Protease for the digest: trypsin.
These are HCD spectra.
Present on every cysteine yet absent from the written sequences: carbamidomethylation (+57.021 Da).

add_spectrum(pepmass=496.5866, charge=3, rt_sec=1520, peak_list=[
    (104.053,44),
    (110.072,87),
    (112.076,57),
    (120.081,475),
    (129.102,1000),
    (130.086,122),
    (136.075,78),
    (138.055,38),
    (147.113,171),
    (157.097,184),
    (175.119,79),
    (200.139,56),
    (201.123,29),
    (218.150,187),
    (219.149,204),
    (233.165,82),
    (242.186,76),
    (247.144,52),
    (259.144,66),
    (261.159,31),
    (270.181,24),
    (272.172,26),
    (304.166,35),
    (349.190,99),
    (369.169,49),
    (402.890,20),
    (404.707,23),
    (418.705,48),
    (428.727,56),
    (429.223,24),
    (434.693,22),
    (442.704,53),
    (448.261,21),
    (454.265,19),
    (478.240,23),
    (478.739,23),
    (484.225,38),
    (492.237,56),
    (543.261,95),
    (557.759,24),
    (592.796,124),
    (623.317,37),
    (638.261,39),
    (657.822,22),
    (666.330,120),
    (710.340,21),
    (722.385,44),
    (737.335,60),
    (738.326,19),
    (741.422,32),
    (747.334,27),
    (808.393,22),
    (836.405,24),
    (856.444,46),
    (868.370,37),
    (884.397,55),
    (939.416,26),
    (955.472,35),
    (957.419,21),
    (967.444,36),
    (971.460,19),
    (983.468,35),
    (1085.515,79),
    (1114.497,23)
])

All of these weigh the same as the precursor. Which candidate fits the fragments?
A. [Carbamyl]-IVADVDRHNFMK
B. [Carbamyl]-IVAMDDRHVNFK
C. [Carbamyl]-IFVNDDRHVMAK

C

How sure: 99%
Identified fragments: 147.113 = y1, 218.150 = y2, 349.190 = y3, 448.261 = y4, 741.422 = y6, 856.444 = y7, 428.727 = y7 2+, 1085.515 = y9, 543.261 = y9 2+, 592.796 = y10 2+, 666.330 = y11 2+, 157.097 = b1, 304.166 = b2, 747.334 = b6, 130.086 = y1-NH3, 200.139 = y2-H2O, 201.123 = y2-NH3, 657.822 = y11-NH3 2+, 129.102 = a1, 219.149 = int(FV-CO), 247.144 = int(FV), 104.053 = M immonium, 110.072 = H immonium, 120.081 = F immonium